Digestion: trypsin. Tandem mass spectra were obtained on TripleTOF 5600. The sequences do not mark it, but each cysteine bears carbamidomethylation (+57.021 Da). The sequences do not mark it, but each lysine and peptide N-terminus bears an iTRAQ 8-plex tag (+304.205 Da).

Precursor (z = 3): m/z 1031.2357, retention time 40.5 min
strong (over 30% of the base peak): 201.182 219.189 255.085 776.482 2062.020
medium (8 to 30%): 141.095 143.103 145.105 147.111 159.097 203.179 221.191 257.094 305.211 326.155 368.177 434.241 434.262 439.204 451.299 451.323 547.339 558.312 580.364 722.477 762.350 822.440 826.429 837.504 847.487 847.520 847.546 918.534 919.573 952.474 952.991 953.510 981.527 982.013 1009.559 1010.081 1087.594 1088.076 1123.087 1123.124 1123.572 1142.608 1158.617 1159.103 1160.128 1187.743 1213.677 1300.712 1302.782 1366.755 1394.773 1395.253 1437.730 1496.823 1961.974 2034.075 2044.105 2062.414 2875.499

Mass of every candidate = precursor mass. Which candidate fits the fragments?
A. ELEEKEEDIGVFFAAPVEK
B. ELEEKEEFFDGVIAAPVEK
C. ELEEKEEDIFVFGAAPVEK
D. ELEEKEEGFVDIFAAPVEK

Answer: B
The matched b and y ions number 10 for A, 14 for B, 10 for C and 10 for D.

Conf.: 99%
Fragment matches: y4 = 776.482, b11 = 1961.974, y1 = 451.323, b13^2+ = 1087.594, b10^2+ = 952.991, cleaved tag = 305.211, y5 = 847.520, b15^2+ = 1158.617, b1 = 434.262, y9 = 1187.743, b2 = 547.339, b6 = 1366.755, b14^2+ = 1123.087, y2 = 580.364, y10 = 1302.782